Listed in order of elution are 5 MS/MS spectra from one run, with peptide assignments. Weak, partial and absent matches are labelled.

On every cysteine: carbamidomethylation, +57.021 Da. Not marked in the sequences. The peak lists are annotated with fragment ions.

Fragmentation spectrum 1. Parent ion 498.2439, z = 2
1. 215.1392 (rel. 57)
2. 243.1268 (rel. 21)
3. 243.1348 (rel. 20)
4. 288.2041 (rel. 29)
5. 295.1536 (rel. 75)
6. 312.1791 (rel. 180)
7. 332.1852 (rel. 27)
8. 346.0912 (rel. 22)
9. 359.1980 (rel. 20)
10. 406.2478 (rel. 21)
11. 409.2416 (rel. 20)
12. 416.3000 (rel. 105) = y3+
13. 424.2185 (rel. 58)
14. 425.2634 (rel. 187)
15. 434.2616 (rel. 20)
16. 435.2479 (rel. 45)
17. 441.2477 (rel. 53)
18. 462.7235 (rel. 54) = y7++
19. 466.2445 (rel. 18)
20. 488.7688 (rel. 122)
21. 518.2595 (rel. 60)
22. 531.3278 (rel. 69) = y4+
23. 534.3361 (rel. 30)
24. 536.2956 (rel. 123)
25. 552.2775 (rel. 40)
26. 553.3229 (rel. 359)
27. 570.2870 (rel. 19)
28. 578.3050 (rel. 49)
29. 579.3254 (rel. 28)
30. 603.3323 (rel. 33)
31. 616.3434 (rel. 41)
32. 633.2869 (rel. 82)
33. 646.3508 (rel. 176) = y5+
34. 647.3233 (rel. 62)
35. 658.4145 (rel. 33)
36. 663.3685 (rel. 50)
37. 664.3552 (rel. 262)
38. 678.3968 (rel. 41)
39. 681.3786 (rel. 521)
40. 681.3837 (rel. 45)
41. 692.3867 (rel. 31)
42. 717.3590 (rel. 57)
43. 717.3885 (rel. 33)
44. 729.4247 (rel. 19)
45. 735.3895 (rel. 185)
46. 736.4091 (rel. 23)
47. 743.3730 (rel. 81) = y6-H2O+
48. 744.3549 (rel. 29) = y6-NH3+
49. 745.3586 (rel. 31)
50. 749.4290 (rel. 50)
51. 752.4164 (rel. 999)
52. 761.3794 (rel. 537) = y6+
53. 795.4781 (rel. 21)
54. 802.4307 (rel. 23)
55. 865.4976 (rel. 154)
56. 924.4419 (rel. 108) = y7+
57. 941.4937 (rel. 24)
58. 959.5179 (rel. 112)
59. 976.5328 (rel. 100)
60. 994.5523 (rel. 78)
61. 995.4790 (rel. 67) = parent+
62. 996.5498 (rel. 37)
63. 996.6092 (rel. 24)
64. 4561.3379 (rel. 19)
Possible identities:
  AYDDDLRK	good, 95%
Observed mass: 994.473 Da | Residues the ladder does not order: L6-K8

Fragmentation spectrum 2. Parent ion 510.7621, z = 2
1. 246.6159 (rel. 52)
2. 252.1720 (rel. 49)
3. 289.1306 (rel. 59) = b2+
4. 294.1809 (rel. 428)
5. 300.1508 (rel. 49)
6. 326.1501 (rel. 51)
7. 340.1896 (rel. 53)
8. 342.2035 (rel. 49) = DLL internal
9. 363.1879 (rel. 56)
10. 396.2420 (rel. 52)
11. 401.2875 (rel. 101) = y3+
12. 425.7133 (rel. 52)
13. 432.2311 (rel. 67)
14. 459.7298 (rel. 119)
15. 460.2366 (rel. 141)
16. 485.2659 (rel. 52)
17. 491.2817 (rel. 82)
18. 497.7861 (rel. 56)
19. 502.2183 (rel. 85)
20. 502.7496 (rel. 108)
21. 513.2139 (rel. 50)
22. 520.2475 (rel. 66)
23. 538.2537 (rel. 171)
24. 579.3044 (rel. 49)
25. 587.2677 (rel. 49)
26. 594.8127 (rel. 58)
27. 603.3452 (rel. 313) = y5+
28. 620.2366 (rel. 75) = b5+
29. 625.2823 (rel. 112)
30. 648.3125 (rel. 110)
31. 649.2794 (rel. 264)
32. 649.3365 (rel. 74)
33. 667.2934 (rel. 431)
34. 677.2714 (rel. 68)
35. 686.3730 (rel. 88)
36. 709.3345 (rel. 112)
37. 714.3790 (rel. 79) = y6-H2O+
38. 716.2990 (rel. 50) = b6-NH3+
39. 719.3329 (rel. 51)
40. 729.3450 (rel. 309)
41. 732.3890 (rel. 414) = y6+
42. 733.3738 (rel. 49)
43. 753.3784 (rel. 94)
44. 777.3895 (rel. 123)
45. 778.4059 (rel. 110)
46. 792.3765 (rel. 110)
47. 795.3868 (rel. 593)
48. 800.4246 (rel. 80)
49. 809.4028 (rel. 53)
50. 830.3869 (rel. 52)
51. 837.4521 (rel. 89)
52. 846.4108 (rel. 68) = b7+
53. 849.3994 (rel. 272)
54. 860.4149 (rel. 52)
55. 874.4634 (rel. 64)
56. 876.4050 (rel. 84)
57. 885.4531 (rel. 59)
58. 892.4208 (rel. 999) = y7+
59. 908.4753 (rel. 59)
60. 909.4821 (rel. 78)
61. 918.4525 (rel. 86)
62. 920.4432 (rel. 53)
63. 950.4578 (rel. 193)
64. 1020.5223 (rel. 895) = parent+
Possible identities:
  KCESDLLR	fair, 70%
Observed mass: 1019.510 Da

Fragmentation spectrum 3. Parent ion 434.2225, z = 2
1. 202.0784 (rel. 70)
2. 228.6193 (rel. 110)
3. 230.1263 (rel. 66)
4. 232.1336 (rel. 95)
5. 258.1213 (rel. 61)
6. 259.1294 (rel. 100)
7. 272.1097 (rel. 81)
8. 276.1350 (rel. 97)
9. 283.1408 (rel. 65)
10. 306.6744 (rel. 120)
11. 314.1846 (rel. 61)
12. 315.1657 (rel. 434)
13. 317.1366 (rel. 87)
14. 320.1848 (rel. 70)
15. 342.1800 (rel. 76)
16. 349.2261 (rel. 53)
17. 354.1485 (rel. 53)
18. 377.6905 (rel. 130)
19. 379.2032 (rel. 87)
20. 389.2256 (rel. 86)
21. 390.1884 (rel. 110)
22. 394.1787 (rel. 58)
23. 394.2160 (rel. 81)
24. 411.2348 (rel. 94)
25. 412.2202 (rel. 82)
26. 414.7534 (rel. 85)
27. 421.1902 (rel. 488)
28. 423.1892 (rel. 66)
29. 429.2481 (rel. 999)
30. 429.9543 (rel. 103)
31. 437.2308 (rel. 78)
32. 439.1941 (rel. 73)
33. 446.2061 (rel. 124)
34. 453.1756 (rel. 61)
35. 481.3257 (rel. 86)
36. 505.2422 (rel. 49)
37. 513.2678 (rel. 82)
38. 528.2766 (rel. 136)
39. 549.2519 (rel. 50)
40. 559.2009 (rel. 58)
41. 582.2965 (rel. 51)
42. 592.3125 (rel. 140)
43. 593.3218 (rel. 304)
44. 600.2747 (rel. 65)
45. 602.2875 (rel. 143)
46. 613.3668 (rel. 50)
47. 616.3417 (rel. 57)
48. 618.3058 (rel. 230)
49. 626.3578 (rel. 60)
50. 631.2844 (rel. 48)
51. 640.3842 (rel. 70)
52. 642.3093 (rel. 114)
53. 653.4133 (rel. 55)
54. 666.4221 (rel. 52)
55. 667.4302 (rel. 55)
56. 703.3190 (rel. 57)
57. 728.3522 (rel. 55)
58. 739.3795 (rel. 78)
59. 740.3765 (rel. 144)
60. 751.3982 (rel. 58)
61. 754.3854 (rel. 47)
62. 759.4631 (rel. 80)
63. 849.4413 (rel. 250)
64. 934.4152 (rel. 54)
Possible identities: unknown
Observed mass: 866.430 Da

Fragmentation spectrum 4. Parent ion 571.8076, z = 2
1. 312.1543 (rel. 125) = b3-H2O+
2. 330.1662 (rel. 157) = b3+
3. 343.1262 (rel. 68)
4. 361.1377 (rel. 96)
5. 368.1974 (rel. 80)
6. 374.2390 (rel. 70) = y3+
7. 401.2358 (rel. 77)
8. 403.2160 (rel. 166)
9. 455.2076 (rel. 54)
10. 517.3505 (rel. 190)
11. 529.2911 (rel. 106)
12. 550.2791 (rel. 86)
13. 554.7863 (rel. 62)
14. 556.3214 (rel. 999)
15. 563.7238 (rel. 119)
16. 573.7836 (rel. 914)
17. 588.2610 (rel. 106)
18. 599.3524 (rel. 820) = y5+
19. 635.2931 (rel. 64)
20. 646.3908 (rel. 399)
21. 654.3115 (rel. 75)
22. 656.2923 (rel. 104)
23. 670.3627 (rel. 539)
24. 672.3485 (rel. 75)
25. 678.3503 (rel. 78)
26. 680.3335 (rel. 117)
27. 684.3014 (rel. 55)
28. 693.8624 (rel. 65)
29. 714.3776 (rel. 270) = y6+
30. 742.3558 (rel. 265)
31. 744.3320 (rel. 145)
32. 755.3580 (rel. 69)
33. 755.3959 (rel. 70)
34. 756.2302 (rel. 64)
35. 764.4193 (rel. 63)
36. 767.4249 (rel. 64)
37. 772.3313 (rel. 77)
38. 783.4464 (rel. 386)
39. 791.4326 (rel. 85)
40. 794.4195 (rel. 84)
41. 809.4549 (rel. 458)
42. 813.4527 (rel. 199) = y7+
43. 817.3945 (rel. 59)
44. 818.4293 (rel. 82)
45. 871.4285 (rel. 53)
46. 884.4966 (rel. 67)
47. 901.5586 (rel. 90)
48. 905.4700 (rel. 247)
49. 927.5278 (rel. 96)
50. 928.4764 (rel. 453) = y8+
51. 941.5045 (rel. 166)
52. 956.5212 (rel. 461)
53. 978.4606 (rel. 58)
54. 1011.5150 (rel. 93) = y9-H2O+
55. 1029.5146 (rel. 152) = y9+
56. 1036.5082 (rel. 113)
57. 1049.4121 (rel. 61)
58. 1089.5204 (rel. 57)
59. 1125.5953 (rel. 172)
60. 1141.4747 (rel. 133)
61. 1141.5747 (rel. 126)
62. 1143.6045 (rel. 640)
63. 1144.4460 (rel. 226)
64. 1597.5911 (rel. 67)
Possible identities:
  LTDVDPQVQK	firm, 98%
Observed mass: 1141.601 Da | Residues the ladder does not order: P6-Q7, V8-K10

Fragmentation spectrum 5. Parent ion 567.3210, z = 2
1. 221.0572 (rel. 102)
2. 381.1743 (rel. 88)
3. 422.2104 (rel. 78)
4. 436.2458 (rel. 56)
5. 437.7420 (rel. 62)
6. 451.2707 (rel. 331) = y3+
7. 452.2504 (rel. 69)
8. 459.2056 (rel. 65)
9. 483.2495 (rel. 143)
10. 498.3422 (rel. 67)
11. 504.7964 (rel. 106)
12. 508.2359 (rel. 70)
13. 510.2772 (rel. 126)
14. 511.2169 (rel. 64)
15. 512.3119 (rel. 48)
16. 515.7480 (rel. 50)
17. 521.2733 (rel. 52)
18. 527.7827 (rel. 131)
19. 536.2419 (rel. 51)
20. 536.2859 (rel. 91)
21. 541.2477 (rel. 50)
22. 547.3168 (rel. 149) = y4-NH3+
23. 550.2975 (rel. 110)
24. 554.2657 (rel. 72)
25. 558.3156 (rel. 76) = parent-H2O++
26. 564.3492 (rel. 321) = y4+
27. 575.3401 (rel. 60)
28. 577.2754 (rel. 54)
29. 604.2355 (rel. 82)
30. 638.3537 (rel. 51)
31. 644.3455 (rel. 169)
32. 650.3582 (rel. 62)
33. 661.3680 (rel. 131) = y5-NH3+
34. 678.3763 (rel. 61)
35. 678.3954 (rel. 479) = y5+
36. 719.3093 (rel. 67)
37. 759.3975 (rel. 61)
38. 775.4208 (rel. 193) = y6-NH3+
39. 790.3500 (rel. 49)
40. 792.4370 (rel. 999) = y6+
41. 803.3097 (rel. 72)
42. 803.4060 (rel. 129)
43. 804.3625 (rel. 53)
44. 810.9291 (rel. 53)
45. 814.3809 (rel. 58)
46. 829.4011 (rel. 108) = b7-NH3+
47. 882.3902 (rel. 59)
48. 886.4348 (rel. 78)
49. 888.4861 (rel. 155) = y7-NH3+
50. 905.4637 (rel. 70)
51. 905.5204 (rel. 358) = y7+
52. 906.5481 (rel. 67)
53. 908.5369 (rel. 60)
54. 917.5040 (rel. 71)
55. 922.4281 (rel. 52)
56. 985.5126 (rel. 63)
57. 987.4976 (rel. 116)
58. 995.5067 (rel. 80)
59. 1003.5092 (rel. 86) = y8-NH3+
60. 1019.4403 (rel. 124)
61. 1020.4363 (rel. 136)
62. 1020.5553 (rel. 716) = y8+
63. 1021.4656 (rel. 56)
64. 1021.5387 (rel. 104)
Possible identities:
  LDLNNLYIR	firm, 99%
Observed mass: 1132.627 Da | Residues the ladder does not order: Y7-R9

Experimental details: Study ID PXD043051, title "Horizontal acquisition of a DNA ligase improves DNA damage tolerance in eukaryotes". Taxonomy: Adineta vaga. Sample conditions: material: whole animal soluble protein extract. Proteolytic enzyme: trypsin. Acquisition instrument: timsTOF Pro.